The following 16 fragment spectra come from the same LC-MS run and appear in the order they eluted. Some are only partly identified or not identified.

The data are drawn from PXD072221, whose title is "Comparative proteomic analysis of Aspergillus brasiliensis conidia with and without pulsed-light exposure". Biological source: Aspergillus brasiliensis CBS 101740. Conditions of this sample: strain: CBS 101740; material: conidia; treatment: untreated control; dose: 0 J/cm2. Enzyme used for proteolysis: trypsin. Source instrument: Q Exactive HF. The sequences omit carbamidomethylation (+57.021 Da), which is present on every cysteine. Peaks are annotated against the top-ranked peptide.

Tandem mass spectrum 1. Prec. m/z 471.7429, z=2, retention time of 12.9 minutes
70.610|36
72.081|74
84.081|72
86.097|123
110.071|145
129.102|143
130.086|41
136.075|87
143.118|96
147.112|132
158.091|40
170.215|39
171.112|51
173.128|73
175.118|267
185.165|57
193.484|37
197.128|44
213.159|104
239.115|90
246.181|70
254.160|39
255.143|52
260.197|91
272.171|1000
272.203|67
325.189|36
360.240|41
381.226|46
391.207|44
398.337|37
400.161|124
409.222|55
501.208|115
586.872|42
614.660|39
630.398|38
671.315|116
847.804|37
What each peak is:
72.081 → V immonium
110.071 → H immonium
143.118 → a2
158.091 → y1-NH3
171.112 → b2
175.118 → y1
239.115 → int TH
254.160 → y2-H2O
255.143 → y2-NH3
272.171 → y2
381.226 → a4
391.207 → b4-H2O
400.161 → int HFD
409.222 → b4
501.208 → int THFD
671.315 → b6
Hits:
#1 AVTHFDPR (very likely)
Calculated monoisotopic mass: 941.4719 Da
Backbone bonds with an ion: 4 of 7
Protein's organism: Aspergillus brasiliensis

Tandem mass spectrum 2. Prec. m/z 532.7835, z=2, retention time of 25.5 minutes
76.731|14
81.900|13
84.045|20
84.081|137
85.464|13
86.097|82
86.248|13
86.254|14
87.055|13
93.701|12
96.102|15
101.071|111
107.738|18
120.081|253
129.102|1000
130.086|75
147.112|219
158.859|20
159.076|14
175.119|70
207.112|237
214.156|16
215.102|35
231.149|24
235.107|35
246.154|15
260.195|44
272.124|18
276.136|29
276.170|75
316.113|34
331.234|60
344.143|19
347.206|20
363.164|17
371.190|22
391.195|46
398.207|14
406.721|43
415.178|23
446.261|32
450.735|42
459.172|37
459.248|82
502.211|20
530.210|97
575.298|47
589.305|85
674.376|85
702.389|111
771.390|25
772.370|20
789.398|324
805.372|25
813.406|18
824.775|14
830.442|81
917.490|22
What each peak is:
84.045 → E-H2O immonium
84.081 → K-NH3 immonium
86.097 → L/I immonium
120.081 → F immonium
129.102 → y1-H2O
130.086 → y1-NH3
147.112 → y1
260.195 → y2
276.170 → b2
316.113 → int EDA
331.234 → y3
344.143 → int DVE
391.195 → b3
415.178 → int VEDA
446.261 → y4
459.172 → int DVED
459.248 → y8^2
575.298 → y5
674.376 → y6
771.390 → y7-H2O
772.370 → y7-NH3
789.398 → y7
805.372 → b7
917.490 → y8
Hits:
#1 FKDVEDAIK (near certain)
Calculated monoisotopic mass: 1063.5550 Da
Backbone bonds with an ion: 8 of 8
Protein's organism: Aspergillus brasiliensis
Probably mixed in: SFQLNQTAR, charge 2, m/z 532.78; its peaks: y1 175.119, b2 235.107, y2 246.154, b3 363.164, y5 589.305, y6 702.389, y7 830.442

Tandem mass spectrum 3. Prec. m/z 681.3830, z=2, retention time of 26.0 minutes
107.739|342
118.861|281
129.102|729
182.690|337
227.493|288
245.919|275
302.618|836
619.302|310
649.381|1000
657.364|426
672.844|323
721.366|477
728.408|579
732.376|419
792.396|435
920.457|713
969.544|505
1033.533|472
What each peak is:
649.381 → parent-CH4SO^2
657.364 → y7-CH4SO
721.366 → y7
728.408 → y8-CH4SO
792.396 → y8
920.457 → y9
969.544 → y10-CH4SO
1033.533 → y10
Hits:
#1 KSILQAAAVSM[Oxidation]AR (very likely)
Calculated monoisotopic mass: 1360.7497 Da
Backbone bonds with an ion: 4 of 12
Protein's organism: Aspergillus brasiliensis

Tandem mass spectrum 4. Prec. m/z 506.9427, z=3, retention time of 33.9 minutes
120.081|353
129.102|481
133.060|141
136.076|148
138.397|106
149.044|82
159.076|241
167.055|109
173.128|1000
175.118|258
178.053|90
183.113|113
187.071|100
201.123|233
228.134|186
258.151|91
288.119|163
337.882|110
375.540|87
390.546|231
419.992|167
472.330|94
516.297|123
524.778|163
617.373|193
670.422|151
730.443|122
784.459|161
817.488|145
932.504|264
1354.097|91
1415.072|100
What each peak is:
159.076 → int TG
173.128 → a2
175.118 → y1
183.113 → b2-H2O
187.071 → int GE
201.123 → b2
228.134 → int NI
288.119 → int TGE
516.297 → y9^2
617.373 → y5
730.443 → y6
817.488 → y7
932.504 → y8
Hits:
#1 TVTGEVDSLSNIKR (near certain)
Calculated monoisotopic mass: 1517.8049 Da
Backbone bonds with an ion: 7 of 13
Protein's organism: Aspergillus brasiliensis

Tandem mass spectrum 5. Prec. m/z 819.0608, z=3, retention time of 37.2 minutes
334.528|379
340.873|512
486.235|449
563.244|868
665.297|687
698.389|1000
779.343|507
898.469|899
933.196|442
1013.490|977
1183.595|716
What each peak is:
486.235 → y4
563.244 → b9^2
665.297 → b11^2
698.389 → y6
779.343 → b13^2
898.469 → y8
1013.490 → y9
1183.595 → y11
Hits:
#1 KEIEAHCEQFGLDAELVSHSR (very likely)
Calculated monoisotopic mass: 2454.1598 Da
Backbone bonds with an ion: 7 of 20
Protein's organism: Aspergillus brasiliensis

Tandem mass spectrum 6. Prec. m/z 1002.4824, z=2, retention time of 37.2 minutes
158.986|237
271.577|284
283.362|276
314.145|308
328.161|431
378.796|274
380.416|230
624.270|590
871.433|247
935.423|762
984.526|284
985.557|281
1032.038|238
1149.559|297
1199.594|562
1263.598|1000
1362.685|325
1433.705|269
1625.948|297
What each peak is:
314.145 → int AQN
328.161 → int QAQ
624.270 → b6-H2O
871.433 → y8-CH4SO
935.423 → y8
1149.559 → y10
1263.598 → y11
1433.705 → y13
Hits:
#1 EQAQNAVNTLSNQNLM[Oxidation]GR (very likely)
Calculated monoisotopic mass: 2002.9491 Da
Backbone bonds with an ion: 4 of 17
Protein's organism: Aspergillus brasiliensis

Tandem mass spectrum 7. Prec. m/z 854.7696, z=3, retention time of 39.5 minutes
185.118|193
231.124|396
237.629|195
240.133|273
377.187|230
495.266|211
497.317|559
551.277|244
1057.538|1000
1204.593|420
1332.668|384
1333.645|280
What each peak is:
237.629 → b4-H2O^2
240.133 → b2-H2O
377.187 → b3-H2O
497.317 → y4
1057.538 → y9
1204.593 → y10
1332.668 → y11
Hits:
#1 EKHPDM[Oxidation]LHLLQFPYNGEPPKR (toss-up)

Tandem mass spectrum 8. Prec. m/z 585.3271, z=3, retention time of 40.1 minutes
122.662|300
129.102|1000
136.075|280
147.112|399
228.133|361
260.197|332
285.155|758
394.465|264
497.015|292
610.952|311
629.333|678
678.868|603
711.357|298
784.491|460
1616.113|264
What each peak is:
129.102 → y1-H2O
147.112 → y1
228.133 → b2
260.197 → y2
285.155 → b3
629.333 → y11^2
678.868 → y12^2
784.491 → y7
Hits:
#1 INGIVSEQEGPIKELK (very likely)
Calculated monoisotopic mass: 1752.9622 Da
Backbone bonds with an ion: 7 of 15
Protein's organism: Aspergillus brasiliensis

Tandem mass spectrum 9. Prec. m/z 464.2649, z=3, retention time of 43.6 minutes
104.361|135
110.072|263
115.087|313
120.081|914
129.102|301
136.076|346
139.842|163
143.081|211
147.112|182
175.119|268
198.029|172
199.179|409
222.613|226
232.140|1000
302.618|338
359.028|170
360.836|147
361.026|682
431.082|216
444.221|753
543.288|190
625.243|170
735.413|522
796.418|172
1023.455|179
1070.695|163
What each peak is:
110.072 → H immonium
175.119 → y1
222.613 → y4^2
232.140 → y2
444.221 → y4
543.288 → y5
735.413 → b8
Hits:
#1 HIGIVSAGLVPDGR (very likely)
Calculated monoisotopic mass: 1389.7728 Da
Backbone bonds with an ion: 5 of 13
Protein's organism: Aspergillus brasiliensis

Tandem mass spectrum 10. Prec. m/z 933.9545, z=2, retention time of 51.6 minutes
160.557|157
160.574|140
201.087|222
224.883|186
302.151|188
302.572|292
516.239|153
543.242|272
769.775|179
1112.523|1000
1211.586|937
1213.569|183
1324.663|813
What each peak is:
201.087 → b2
543.242 → b5
1112.523 → y10
1211.586 → y11
1324.663 → y12
Hits:
#1 AEENVIVGNTCLYGATR (very likely)
Calculated monoisotopic mass: 1865.8942 Da
Backbone bonds with an ion: 4 of 16
Protein's organism: Aspergillus brasiliensis

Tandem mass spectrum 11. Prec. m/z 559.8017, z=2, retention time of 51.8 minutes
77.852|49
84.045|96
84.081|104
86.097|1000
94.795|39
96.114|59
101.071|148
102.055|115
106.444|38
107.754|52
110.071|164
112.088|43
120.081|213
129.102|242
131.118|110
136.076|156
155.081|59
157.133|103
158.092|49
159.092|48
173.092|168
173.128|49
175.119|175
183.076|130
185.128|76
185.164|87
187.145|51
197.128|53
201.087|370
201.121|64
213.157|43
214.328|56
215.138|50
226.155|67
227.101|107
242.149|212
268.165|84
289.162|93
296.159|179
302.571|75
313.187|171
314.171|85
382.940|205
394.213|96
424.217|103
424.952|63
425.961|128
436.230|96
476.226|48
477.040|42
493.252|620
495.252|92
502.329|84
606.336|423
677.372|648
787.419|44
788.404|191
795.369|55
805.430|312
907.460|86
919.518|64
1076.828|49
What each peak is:
84.045 → E-H2O immonium
86.097 → L/I immonium
101.071 → Q immonium
102.055 → a1
112.088 → R-NH3 immonium
120.081 → F immonium
157.133 → int AL-CO
158.092 → y1-NH3
173.092 → a2
175.119 → y1
183.076 → b2-H2O
185.128 → int AL
201.087 → b2
242.149 → int LQ
289.162 → y3
296.159 → b3-H2O
313.187 → int ALQ
314.171 → b3
424.217 → b4-H2O
436.230 → y4
476.226 → y5-NH3
493.252 → y5
495.252 → b5-H2O
606.336 → y6
677.372 → y7
788.404 → y8-NH3
805.430 → y8
Hits:
#1 EALQALGFGGR (near certain)
Calculated monoisotopic mass: 1117.5880 Da
Backbone bonds with an ion: 8 of 10
Protein's organism: Aspergillus brasiliensis

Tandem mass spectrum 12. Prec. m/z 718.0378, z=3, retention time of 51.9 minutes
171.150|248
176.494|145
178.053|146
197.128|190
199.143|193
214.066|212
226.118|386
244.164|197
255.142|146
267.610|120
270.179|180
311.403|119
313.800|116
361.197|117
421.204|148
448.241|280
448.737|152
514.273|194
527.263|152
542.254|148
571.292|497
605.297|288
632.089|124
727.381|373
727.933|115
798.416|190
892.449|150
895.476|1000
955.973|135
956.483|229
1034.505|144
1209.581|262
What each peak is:
171.150 → a2
199.143 → b2
226.118 → int PAG
255.142 → y2-NH3
270.179 → b3
448.241 → y11^2
514.273 → y6
571.292 → y7
727.381 → y9
798.416 → y10
895.476 → y11
Hits:
#1 VVAENNLSSELTPAGVGGGGAPR (very likely)
Calculated monoisotopic mass: 2151.0920 Da
Backbone bonds with an ion: 7 of 22
Protein's organism: Aspergillus brasiliensis

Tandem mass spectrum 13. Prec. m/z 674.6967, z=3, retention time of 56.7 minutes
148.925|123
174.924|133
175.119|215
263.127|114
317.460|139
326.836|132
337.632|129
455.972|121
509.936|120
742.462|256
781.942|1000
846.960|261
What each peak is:
175.119 → y1
742.462 → y6
781.942 → y12^2
Hits:
#1 DSKEPFRPHWPMIILR (toss-up)

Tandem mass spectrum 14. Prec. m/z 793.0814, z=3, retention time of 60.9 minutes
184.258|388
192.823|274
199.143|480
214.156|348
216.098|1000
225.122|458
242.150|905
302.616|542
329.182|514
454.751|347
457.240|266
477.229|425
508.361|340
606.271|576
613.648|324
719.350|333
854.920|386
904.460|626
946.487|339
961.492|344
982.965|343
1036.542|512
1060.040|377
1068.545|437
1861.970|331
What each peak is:
214.156 → a2
216.098 → int QS
225.122 → b2-NH3
242.150 → b2
329.182 → b3
457.240 → b4
477.229 → y4
606.271 → y5
719.350 → y6
854.920 → y15^2
904.460 → y16^2
946.487 → y8
1036.542 → y19-CH4SO^2
1060.040 → y19-NH3^2
1068.545 → y19^2
Hits:
#1 LQSQIVTLADKSM[Oxidation]NLLESNEK (very likely)
Calculated monoisotopic mass: 2376.2206 Da
Backbone bonds with an ion: 9 of 20
Protein's organism: Aspergillus brasiliensis

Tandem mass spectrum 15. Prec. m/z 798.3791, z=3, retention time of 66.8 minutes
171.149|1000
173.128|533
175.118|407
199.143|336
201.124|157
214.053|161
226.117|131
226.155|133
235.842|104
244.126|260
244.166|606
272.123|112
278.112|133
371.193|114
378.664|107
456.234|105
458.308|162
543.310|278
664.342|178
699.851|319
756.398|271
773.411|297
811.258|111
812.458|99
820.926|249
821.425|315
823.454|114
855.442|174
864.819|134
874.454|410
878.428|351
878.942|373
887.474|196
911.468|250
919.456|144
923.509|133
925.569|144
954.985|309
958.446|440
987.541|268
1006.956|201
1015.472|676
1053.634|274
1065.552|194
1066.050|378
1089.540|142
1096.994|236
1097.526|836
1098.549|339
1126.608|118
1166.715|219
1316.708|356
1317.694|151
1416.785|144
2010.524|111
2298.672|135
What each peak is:
173.128 → a2
175.118 → y1
201.124 → b2
664.342 → y5
699.851 → y13^2
756.398 → y14^2
820.926 → y15^2
821.425 → y15^2 iso1
878.428 → y16^2
958.446 → y17^2
1006.956 → y18-NH3^2
1015.472 → y18^2
1096.994 → y19^2
Hits:
#1 SLYNCDELAAYSGTALAFRDR (very likely)
Calculated monoisotopic mass: 2392.1118 Da
Backbone bonds with an ion: 9 of 20
Protein's organism: Aspergillus brasiliensis
Probably mixed in: VVGDLAQFM[Oxidation]VSNKLTAEDVIAR, charge 3, m/z 798.09; its peaks: b2 199.143, b4 371.193, y4 458.308, y7 773.411, y8 874.454, y9 987.541, y12 1316.708

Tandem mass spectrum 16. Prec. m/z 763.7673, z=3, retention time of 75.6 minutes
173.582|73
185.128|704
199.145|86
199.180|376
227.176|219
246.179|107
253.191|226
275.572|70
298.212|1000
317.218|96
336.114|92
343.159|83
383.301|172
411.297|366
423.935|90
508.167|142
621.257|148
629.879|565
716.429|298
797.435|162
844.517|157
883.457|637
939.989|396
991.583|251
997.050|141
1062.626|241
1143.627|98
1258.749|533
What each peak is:
185.128 → b2
199.180 → int II-CO
227.176 → int II
246.179 → y2
298.212 → b3
317.218 → y3
343.159 → int IGDG
383.301 → a4
411.297 → b4
629.879 → y12^2
716.429 → y7
797.435 → y15^2
844.517 → y8
883.457 → y17^2
939.989 → y18^2
991.583 → y9
1062.626 → y10
1258.749 → y12
Hits:
#1 IAIIIGDGYDPVAFKGIQTAVK (near certain)
Calculated monoisotopic mass: 2288.2780 Da
Backbone bonds with an ion: 12 of 21
Protein's organism: Aspergillus brasiliensis